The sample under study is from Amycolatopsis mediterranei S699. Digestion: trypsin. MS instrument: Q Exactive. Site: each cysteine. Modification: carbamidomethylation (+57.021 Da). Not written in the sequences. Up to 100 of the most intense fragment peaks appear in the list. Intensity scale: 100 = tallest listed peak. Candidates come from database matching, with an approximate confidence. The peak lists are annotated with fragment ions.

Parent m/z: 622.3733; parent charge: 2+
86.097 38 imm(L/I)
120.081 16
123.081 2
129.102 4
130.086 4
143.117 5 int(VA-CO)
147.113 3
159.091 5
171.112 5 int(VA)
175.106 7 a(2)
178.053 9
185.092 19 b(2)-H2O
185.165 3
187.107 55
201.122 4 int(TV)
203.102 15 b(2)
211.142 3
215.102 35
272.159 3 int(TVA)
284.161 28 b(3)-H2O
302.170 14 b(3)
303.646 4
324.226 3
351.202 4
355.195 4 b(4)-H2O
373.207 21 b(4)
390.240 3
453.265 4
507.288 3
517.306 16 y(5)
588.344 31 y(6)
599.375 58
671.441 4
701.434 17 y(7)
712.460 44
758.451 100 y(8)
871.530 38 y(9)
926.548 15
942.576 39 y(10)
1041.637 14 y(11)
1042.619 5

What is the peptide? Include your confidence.
TTVALGIASAALR 99%

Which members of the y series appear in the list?
y5, y6, y7, y8, y9, y10 and y11.

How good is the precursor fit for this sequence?
Calculated m/z: 622.3721; error: +2.0 ppm.

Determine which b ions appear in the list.
b2, b3 and b4.

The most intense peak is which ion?
The ion y(8) gives the peak at m/z 758.451; it corresponds to the last 8 residues (GIASAALR), charge 1+.